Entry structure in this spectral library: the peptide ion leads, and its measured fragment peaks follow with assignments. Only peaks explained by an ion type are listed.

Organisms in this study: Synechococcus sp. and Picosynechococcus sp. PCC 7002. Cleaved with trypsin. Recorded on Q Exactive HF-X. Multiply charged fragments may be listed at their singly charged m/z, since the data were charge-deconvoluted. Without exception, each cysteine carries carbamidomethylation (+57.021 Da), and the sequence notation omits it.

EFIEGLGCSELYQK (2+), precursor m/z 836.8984
{215.138, 14} <internal IE-CO>
{243.134, 26} <internal IE>
{249.123, 62} <a2>
{257.158, 12} <y2-H2O>
{258.145, 12} <y2-NH3>
{275.170, 15} <y2>
{277.118, 95} <b2>
{300.154, 23} <internal IEG>
{372.193, 23} <b3-H2O>
{390.208, 10} <b3>
{438.231, 37} <y3>
{551.311, 16} <y4>
{927.428, 11} <y7>
{984.448, 68} <y8>
{1154.537, 100} <y10>
{1283.581, 41} <y11>
Chance of being right: 99%

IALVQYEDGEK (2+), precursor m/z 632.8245
{213.158, 38} <internal LV>
{298.211, 73} <b3>
{333.178, 54} <y3>
{577.255, 37} <y5>
{740.308, 77} <y6>
{851.342, 59} <y7-NH3>
{868.368, 76} <y7>
{967.431, 100} <y8>
{1080.519, 66} <y9>
Chance of being right: 99%